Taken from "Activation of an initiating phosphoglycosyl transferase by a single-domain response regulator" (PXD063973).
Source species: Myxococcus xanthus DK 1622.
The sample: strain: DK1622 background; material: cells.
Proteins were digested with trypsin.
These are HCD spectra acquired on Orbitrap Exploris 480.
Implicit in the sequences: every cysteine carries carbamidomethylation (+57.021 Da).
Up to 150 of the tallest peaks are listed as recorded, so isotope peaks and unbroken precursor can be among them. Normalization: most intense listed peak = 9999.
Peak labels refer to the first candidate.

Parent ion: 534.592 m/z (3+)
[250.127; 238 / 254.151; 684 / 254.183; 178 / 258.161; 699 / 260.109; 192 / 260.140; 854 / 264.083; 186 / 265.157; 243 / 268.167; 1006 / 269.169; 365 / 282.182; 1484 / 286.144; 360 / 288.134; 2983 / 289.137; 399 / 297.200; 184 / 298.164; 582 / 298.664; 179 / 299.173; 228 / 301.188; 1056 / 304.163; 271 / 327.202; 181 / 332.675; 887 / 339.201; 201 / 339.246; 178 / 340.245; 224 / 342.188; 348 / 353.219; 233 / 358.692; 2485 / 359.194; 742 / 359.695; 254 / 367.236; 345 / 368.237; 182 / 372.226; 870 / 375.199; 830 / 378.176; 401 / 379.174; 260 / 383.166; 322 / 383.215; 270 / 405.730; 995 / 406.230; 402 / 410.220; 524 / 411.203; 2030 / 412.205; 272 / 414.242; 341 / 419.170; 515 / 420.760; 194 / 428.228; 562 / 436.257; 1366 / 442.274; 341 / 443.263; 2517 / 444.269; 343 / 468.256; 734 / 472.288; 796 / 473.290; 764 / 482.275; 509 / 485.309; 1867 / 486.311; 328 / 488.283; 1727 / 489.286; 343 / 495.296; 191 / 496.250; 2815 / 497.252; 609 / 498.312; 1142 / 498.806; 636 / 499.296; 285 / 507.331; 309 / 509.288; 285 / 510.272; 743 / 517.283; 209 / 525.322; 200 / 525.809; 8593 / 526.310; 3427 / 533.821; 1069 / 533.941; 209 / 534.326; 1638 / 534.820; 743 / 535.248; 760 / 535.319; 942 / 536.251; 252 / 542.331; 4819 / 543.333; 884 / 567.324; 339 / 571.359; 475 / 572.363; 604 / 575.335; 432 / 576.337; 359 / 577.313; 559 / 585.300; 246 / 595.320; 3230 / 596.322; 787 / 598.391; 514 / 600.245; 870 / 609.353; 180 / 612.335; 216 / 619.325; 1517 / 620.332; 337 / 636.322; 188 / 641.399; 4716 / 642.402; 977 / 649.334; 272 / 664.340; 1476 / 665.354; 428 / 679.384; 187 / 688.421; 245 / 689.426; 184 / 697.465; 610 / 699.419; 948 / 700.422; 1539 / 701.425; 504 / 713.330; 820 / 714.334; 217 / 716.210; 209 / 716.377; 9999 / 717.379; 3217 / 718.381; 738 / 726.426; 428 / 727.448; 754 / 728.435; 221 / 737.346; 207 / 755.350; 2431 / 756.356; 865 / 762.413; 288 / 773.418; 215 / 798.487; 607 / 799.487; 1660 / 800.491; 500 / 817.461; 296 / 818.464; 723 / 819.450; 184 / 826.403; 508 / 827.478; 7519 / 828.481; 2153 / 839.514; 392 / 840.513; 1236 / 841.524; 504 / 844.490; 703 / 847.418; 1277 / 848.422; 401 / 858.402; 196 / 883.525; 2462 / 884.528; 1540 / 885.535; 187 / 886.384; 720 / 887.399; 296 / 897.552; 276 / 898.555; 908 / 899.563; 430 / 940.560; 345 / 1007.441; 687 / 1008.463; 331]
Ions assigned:
304.163 y_2
375.199 y_3
488.283 y_4
619.325 y_5
716.377 y_6
358.692 y_6^2
847.418 y_7
1007.441 y_8
383.166 b_4
496.250 b_5
595.320 b_6
298.164 b_6^2
755.350 b_7
378.176 b_7^2
886.384 b_8
577.313 b_6-18
737.346 b_7-18
468.256 a_5
567.324 a_6
858.402 a_8
359.194 int TSGI
298.664 b_6^2 iso1
489.286 y_4 iso1
497.252 b_5 iso1
596.322 b_6 iso1
620.332 y_5 iso1
717.379 y_6 iso1
718.381 y_6 iso2
756.356 b_7 iso1
848.422 y_7 iso1
Likeliest peptide: HTSGIVCMPMLAER
Probability: 99%
PTMs: only the fixed ones
Elemental formula: C66H112N20O20S3
Intensity explained: 28%
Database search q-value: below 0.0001
Protein match: 3,4-dihydroxy-2-butanone 4-phosphate synthase (ribBA, Q1D6W6)
Precursor neutral mass: 1600.754 Da
Order not fixed by the main ion series: H1-G4, E13-R14
Likely also present: QLWVVAAGPK, 2+, precursor 534.81. Ions: y_3 301.188, y_4 372.226, b_3 428.228, y_5 443.263, y_6 542.331, y_7 641.399, y_8 827.478, y_9 940.560